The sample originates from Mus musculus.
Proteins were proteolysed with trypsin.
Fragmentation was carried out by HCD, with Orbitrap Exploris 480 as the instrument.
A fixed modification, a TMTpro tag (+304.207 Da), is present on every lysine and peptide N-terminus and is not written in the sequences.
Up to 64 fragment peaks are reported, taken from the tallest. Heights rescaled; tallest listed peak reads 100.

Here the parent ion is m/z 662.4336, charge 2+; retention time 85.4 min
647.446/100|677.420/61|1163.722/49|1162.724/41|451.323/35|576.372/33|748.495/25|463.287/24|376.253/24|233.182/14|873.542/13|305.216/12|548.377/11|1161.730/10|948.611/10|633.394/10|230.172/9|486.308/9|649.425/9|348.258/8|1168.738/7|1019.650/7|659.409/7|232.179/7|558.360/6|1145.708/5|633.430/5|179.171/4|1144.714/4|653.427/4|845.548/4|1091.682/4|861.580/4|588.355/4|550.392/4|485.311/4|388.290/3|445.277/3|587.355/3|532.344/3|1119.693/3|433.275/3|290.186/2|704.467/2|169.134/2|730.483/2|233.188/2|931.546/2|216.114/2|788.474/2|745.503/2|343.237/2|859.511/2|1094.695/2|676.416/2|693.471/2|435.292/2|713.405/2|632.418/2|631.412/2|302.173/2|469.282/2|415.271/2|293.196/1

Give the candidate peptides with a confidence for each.
ASLTPVK
Match probability: 99%

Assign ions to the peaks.
647.446 y3, 677.420 b4, 451.323 y1, 576.372 b3, 748.495 y4, 463.287 b2, 376.253 b1, 873.542 b6, 305.216 intact tag, 548.377 a3, 948.611 y6, 649.425 a4, 348.258 a1, 659.409 b4-H2O, 558.360 b3-H2O, 653.427 parent-H2O++, 845.548 a6, 861.580 y5, 550.392 y2, 445.277 b2-H2O, 730.483 y4-H2O, 435.292 a2, 302.173 internal-SLT

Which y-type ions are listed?
y1, y2, y3, y4, y5 and y6.